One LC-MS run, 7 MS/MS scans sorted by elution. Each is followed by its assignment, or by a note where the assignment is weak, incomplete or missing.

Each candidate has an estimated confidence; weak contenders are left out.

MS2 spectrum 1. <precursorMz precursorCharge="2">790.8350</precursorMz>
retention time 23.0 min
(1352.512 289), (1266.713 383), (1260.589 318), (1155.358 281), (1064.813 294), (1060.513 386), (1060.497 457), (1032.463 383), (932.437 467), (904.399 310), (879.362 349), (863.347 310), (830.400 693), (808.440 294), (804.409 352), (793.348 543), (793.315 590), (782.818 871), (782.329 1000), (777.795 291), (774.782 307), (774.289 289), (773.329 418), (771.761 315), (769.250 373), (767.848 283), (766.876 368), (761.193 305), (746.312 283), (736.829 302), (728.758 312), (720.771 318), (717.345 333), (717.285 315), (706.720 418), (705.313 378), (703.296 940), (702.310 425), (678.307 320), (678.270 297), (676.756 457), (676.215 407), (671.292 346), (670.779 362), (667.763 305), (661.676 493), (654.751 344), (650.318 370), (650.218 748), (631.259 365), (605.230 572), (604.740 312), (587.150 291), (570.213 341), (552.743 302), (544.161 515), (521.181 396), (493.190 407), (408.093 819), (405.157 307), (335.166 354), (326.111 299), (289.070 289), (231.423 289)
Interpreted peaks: 782.329 precursor-NH3^2; 408.093 b3; 650.218 b5; 830.400 y7; 676.756 b11^2; 1060.497 y9; 702.310 y6; 521.181 b4; 879.362 b7; 1260.589 y11; 667.763 b11-H2O^2; 1352.512 b11
Best candidate: C(+57.02)C(+57.02)SLETKPEC(+57.02)SPL
Estimated probability: 99%
Runners-up: none found
Modifications: carbamidomethylation on C1, carbamidomethylation on C2 and carbamidomethylation on C10
Matched intensity: 24%

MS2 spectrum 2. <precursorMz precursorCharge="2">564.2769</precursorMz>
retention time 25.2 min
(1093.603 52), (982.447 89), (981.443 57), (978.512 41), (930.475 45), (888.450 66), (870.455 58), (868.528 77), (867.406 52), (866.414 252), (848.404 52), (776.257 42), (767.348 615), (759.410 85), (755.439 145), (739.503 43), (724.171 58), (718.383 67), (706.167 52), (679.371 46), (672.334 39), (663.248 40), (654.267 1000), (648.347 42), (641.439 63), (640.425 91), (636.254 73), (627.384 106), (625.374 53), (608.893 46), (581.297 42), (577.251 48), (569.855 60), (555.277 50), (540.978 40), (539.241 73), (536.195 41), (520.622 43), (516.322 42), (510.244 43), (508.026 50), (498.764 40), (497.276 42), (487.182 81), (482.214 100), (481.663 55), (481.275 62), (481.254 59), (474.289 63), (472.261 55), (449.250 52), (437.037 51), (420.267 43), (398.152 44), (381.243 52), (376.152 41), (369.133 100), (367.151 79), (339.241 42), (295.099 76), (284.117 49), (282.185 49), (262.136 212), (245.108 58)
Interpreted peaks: 654.267 b6; 767.348 b7; 866.414 b8; 262.136 y2; 482.214 b4; 369.133 b3; 982.447 y9-NH3; 759.410 y7; 539.241 b5; 636.254 b6-H2O; 888.450 y8; 474.289 y4; 870.455 y8-H2O; 245.108 y2-NH3; 981.443 b9; 848.404 b8-H2O; 555.277 precursor-H2O^2
Best candidate: QE(-18.01)ELGDLVDK
Estimated probability: 60%
Runners-up: QEE(-18.01)LGDLVDK (confidence 25%)

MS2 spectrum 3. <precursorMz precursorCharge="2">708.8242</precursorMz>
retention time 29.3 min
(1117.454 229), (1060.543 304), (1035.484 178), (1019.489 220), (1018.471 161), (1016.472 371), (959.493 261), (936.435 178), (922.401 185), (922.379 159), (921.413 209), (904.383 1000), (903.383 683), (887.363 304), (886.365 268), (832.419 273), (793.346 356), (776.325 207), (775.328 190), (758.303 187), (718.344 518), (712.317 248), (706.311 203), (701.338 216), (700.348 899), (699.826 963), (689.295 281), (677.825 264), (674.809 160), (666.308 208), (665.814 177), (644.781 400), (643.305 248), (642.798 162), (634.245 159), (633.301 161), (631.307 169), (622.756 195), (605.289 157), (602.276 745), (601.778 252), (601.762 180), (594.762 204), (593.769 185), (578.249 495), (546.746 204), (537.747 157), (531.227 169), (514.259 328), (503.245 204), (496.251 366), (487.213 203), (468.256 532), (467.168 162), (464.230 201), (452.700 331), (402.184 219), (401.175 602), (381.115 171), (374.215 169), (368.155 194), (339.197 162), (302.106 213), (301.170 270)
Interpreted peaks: 699.826 precursor-H2O^2; 903.383 y8; 401.175 b3; 1016.472 y9; 496.251 b4-H2O; 514.259 b4; 887.363 y8-NH3 iso1; 886.365 y8-NH3; 601.778 y10^2; 712.317 b6-NH3; 775.328 y7; 758.303 y7-NH3
Best candidate: VDWLQSQN(-17.03)GVC(+57.02)K
Estimated probability: 20%
Runners-up: VDWLQSQ(-17.03)NGVC(+57.02)K (confidence 15%)

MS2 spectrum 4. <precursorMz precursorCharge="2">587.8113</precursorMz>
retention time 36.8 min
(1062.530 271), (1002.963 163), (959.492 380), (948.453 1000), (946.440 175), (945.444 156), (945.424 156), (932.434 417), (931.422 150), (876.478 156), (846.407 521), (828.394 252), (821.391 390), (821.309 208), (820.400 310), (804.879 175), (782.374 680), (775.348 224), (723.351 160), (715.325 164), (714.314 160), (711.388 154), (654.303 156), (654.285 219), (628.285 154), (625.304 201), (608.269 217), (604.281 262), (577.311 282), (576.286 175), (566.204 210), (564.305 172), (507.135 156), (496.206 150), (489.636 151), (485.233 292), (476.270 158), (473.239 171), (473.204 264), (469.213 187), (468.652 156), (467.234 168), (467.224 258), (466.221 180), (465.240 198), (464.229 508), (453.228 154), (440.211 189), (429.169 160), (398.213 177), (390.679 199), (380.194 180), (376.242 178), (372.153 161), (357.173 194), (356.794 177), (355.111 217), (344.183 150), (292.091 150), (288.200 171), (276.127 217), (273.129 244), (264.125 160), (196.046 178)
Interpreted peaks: 948.453 y7; 464.229 y3; 820.400 y6; 577.311 y4; 466.221 y7-NH3^2; 931.422 y7-NH3
Best candidate: IIQENLWMK
Estimated probability: 95%
Runners-up: none found
Modifications: none
Matched intensity: 17%

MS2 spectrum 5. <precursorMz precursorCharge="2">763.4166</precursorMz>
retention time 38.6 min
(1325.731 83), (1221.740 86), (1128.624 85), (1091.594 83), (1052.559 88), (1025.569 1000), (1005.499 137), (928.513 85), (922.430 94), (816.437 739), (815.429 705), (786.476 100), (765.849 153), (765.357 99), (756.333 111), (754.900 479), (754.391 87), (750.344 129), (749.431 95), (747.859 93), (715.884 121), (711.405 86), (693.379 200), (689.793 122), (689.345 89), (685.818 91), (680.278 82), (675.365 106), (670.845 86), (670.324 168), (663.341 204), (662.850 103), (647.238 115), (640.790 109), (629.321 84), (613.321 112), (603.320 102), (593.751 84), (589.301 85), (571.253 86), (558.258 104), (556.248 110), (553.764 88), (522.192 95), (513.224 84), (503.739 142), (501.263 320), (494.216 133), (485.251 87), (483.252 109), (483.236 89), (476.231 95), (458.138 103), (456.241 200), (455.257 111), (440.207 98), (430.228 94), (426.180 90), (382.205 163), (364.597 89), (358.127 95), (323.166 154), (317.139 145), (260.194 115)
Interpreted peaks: 1025.569 y9; 816.437 y7 iso1; 815.429 y7; 754.900 precursor-NH3^2; 501.263 b5; 693.379 b7-H2O; 456.241 y8-NH3^2; 382.205 b4-H2O; 260.194 y2; 556.248 internal-PGTYH; 483.252 b5-H2O; 662.850 y12-NH3^2; 430.228 internal-LTNT; 711.405 b7; 928.513 y8; 629.321 internal-PIPGTY
Best candidate: ALTNTPIPGTYHLK
Estimated probability: 75%
Runners-up: none found

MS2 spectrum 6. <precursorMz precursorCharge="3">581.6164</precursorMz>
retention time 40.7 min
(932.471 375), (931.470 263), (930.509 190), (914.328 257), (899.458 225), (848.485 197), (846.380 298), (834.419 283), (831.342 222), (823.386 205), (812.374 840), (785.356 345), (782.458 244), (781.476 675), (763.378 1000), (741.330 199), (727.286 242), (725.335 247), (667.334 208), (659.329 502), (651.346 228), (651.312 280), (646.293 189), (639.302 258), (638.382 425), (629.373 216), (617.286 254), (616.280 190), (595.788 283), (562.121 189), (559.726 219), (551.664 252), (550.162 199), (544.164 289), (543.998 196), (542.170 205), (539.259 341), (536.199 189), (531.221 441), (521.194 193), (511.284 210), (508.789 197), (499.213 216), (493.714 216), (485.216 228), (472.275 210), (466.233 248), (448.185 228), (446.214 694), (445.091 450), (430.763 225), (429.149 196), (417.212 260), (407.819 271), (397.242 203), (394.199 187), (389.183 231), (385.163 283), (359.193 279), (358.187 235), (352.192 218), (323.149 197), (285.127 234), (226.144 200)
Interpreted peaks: 763.378 y6; 812.374 b7; 446.214 b8-H2O^2; 834.419 y7; 931.470 y8; 466.233 y8^2; 725.335 b13^2; 616.280 b11^2
Best candidate: C(+39.99)GLIKPC(+57.02)PANHFAFK
Estimated probability: 35%
Runners-up: none found

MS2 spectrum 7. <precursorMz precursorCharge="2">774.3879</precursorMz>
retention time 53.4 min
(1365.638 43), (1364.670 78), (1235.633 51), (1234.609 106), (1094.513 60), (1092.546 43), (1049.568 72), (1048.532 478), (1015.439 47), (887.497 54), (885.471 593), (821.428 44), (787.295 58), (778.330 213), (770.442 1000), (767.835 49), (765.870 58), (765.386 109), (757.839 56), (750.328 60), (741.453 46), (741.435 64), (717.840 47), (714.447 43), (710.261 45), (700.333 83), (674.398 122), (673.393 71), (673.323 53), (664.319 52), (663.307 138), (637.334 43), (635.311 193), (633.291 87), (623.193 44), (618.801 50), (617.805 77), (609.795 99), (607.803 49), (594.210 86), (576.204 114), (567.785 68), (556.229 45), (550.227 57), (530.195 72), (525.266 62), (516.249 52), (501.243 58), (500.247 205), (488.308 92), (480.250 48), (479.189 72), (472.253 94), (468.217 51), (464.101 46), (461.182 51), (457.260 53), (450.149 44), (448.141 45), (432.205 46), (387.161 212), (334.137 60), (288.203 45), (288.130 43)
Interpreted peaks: 770.442 y7; 885.471 y8; 1048.532 y9; 778.330 b6; 387.161 internal-AEW; 500.247 b4; 635.311 a5; 663.307 b5; 765.386 precursor-H2O^2; 1234.609 y10; 472.253 a4; 488.308 y4; 594.210 internal-EWYD; 617.805 y10^2; 479.189 internal-EWY; 673.393 y6; 765.870 precursor-NH3^2; 550.227 internal-AEWY; 673.323 y11-H2O^2; 516.249 y9-NH3^2; 717.840 y12^2; 288.203 y2
Best candidate: IAEWYDPNASLLR
Estimated probability: 99%
Runners-up: none found
Modifications: none
Matched intensity: 62%

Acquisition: Digestion protease: trypsin. Mass spectrometer used: timsTOF Pro.